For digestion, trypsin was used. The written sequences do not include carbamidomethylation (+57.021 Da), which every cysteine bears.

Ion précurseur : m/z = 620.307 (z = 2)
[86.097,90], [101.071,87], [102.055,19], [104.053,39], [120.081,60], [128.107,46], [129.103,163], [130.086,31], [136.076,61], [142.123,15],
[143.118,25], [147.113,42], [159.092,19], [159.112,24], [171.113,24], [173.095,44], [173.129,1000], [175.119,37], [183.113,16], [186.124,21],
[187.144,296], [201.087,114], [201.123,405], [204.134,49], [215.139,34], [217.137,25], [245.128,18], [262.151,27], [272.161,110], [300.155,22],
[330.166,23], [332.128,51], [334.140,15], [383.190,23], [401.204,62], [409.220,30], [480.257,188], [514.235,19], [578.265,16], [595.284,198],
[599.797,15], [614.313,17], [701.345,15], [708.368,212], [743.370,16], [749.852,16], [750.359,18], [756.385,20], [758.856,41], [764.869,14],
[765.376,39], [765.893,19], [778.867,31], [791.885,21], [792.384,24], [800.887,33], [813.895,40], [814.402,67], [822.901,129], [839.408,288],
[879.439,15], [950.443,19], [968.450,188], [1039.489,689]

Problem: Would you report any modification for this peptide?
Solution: Nope.

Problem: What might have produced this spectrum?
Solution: TVAEMIDAFSR (firm, 99%)

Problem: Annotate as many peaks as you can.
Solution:
86.097,L/I immonium
102.055,E immonium
104.053,M immonium
120.081,F immonium
143.118,VA-CO internal
171.113,VA internal
173.129,a2
175.119,y1
183.113,b2-H2O
201.087,AE internal
201.123,b2
245.128,y2-NH3
262.151,y2
272.161,b3
300.155,VAE internal
332.128,AEM internal
334.140,DAF internal
383.190,b4-H2O
401.204,b4
409.220,y3
480.257,y4
514.235,b5-H2O
595.284,y5
708.368,y6
839.408,y7
950.443,y8-H2O
968.450,y8
1039.489,y9

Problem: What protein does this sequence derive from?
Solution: 1,4-dihydroxy-2-naphthoyl-CoA synthase (menB, Q99V48), residues 41 to 51.

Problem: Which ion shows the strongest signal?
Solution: The ion a2 gives the peak at m/z 173.129; it corresponds to the first 2 residues (TV), charge 1+, minus CO.

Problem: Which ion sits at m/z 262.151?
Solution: You are looking at y2 at m/z 262.151, which corresponds to the last 2 residues (SR), charge 1+.